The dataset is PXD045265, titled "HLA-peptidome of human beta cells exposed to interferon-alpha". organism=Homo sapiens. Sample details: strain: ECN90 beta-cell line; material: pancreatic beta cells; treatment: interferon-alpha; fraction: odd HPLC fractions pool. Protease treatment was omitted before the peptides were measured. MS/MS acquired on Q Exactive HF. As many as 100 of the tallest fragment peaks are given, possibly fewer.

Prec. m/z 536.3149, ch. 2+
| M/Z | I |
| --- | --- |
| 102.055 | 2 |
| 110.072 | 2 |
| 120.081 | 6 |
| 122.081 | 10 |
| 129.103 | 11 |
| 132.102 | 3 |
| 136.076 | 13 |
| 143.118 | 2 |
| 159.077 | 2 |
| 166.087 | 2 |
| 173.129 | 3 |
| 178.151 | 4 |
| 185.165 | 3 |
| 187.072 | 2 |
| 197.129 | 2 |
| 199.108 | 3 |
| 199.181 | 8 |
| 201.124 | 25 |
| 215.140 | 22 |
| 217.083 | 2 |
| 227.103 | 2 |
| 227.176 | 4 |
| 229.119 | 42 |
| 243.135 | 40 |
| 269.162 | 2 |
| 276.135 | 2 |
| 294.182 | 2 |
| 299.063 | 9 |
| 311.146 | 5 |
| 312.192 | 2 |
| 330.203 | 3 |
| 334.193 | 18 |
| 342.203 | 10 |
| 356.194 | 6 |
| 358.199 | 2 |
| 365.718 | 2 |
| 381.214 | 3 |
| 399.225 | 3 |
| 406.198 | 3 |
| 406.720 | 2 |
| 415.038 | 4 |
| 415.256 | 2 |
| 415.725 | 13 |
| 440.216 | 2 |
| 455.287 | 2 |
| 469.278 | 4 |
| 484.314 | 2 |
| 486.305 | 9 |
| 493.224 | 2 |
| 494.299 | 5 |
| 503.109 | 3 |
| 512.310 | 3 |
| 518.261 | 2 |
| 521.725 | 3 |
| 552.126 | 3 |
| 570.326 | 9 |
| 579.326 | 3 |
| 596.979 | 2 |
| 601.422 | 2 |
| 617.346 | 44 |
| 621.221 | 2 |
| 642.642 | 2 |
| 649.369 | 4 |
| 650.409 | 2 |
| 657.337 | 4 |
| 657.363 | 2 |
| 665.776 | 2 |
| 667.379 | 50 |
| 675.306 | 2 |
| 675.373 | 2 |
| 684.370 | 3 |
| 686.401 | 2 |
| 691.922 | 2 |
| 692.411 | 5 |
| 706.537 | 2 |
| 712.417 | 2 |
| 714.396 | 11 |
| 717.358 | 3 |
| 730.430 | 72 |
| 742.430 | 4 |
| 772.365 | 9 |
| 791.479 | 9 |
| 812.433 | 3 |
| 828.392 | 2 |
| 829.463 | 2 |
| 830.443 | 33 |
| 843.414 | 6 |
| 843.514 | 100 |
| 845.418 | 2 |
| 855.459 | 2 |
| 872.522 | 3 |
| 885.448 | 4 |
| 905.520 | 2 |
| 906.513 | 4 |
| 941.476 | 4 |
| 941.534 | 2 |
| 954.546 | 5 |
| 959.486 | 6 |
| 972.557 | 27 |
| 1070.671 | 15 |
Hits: {"VEILMRPTI": "99%"}
Mods: none; Chemical formula: C48H86N12O13S; Calculated monoisotopic mass: 1070.6158 Da; Mass error: -0.5 ppm; Intensity explained: 53%; Bond coverage: 7 of 8; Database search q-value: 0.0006; Protein's organism: Homo sapiens; Precursor neutral mass: 1070.615 Da; Order not fixed by the main ion series: P7-T8
Identified fragments: 132.102: y1+, 330.203: y3+, 486.305: y4+, 617.346: y5+, 730.430: y6+, 365.718: y6++, 843.514: y7+, 972.557: y8+, 229.119: b2+, 342.203: b3+, 455.287: b4+, 742.430: b6+, 215.140: y2-H2O+, 312.192: y3-H2O+, 469.278: y4-NH3+, 712.417: y6-H2O+, 954.546: y8-H2O+, 201.124: a2+, 199.108: internal-PT, 199.181: internal-IL-CO, 227.176: internal-IL, 243.135: internal-EI, 102.055: imm(E)